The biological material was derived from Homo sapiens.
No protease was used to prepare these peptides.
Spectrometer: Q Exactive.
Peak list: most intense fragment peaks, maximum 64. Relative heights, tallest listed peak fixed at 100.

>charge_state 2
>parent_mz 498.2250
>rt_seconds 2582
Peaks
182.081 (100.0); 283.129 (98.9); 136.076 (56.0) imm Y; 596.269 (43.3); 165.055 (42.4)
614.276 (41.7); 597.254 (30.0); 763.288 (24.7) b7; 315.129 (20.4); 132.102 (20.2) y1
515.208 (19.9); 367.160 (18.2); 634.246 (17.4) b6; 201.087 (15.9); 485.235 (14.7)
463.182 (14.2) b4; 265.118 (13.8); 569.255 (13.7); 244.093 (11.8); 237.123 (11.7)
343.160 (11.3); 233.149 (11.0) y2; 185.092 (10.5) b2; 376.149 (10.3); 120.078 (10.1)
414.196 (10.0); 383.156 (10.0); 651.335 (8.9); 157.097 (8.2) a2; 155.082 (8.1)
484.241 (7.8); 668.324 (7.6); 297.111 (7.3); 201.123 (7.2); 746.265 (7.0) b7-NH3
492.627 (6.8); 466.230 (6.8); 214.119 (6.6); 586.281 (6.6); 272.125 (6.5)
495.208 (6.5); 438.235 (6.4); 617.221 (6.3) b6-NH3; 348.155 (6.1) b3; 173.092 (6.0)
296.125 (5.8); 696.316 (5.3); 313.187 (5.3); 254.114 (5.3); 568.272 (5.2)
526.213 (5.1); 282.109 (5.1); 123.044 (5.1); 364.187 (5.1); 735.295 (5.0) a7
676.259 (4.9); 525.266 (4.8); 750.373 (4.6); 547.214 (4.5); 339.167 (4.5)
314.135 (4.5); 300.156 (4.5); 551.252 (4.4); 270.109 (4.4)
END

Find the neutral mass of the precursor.
994.435 Da, where the mass equals 2 times (m/z − 1.00728).

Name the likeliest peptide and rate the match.
SPYDGNETL (prob. 0.99)